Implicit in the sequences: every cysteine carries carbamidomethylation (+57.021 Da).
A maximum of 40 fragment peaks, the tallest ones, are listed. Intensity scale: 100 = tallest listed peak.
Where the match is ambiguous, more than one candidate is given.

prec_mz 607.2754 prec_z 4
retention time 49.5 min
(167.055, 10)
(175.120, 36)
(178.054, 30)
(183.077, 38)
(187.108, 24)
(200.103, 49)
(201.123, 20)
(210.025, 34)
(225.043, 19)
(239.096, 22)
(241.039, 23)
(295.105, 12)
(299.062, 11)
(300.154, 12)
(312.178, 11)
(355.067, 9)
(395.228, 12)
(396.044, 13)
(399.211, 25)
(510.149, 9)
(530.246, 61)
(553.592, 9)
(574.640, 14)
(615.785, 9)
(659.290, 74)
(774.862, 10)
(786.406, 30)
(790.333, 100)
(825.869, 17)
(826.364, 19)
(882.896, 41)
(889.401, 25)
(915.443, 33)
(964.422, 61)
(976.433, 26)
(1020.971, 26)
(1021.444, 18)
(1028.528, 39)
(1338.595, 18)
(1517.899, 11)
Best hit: AQADLYNWRGSGMSVMEMSHR (confidence 99%)
Molecular formula: C101H156N32O32S3; Calculated monoisotopic mass: 2425.0726 Da; Measured neutral mass: 2425.072 Da
Labelled peaks: y1 175.120 | b2-17 183.077 | int(SV) 187.108 | b2 200.103 | int(ADL) 300.154 | y2 312.178 | y3 399.211 | y4 530.246 | y5 659.290 | y6 790.333 | y14^2 825.869 | y14^2 iso1 826.364 | y15^2 882.896 | y7 889.401 | y16^2 964.422 | y8 976.433 | y17^2 1020.971

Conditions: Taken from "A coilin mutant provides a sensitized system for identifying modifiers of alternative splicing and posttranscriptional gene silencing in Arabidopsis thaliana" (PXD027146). The sample derives from Arabidopsis thaliana. Experimental condition: strain: Col-0; material: seedlings; time: 2 weeks old. Enzyme used for proteolysis: trypsin. Instrument and fragmentation method: Q Exactive, HCD.